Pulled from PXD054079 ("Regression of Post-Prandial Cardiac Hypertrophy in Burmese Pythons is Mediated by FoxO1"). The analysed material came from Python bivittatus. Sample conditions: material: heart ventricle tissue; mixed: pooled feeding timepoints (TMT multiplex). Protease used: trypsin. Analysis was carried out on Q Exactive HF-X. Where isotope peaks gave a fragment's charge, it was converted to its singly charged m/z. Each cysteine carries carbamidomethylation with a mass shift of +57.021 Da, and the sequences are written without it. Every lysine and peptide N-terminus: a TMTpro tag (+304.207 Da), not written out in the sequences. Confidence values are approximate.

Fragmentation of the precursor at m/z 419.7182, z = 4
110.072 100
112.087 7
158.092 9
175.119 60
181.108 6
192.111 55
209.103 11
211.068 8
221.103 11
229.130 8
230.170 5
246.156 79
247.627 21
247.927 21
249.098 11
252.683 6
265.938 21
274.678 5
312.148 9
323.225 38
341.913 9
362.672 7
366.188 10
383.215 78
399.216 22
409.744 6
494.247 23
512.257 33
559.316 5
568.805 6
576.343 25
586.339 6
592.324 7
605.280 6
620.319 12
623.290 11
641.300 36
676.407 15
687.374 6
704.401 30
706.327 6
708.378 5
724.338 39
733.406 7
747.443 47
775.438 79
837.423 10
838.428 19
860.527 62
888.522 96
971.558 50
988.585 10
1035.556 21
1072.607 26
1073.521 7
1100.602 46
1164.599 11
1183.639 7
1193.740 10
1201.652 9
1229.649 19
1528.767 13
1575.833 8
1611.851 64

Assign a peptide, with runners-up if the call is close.
1. RDQALM(ox)EEHAR (0.99)

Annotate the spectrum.
immonium H = 110.072; b5 = 888.522; b4 = 775.438; y2 = 246.156; y3 = 383.215; a5 = 860.527; y1 = 175.119; y3(2+) = 192.111; b6-64 = 971.558; a4 = 747.443; b7-64 = 1100.602; y6-64 = 724.338; y5 = 641.300; y4 = 512.257; b3 = 704.401; b2 = 576.343; y4-18 = 494.247; y4-18(2+) = 247.627; b6 = 1035.556; prec(2+) = 838.428; b8-64 = 1229.649; a3 = 676.407; b7 = 1164.599; internal HA = 209.103; y5-18 = 623.290; y7-64 = 837.423; y3-17 = 366.188; y1-17 = 158.092; y5-18(2+) = 312.148; y2-17 = 229.130; immonium R-17 = 112.087; internal HA-28 = 181.108; b3-17 = 687.374; b2-17 = 559.316

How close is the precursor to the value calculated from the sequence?
m/z calculated: 419.7181. Resulting error: +0.3 ppm.

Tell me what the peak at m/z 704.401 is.
The signal at m/z 704.401 is annotated b3: the first 3 residues (RDQ), charge 1+.

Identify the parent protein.
Alpha-actinin-1 isoform X4 (ACTN1, A0A9F2QB36), residues 614 to 624.